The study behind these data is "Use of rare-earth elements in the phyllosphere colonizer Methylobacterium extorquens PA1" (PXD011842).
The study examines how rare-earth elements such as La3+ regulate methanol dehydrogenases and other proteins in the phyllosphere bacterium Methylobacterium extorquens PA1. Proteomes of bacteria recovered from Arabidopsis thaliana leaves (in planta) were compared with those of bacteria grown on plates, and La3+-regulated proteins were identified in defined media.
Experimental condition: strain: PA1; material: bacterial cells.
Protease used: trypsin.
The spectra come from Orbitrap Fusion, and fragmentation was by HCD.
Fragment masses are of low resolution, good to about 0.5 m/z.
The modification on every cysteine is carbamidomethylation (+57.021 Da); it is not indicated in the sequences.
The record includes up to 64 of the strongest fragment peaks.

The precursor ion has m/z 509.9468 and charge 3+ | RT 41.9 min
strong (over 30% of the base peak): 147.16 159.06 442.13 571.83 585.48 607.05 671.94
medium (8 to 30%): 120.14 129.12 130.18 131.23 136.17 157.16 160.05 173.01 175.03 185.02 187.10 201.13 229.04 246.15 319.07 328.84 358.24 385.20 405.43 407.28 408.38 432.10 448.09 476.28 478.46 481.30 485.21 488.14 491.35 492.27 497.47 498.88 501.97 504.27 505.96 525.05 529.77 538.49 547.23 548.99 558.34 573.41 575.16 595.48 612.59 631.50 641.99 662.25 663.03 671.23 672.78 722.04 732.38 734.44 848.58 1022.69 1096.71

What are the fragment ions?
120.14 immonium F; 129.12 y1-H2O; 147.16 y1; 159.06 a2; 187.10 b2; 246.15 y2; 432.10 y8++; 448.09 y12+++; 476.28 b9++; 504.27 precursor-H2O+++; 538.49 y10++; 585.48 b11++; 607.05 y11++; 641.99 b12++; 671.23 y12++; 1022.69 b10

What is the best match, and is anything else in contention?
SVEHRGGLDAFLVK - 0.99

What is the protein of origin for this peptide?
Large ribosomal subunit protein bL28 (rpmB, A9W6T5), residues 58 to 71.

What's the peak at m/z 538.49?
The annotation at m/z 538.49 is y10++, which stands for the last 10 residues (RGGLDAFLVK), charge 2+.

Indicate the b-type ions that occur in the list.
b2, b9, b10, b11 and b12.

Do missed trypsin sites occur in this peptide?
The enzyme failed to cut after R5, giving a count of 1.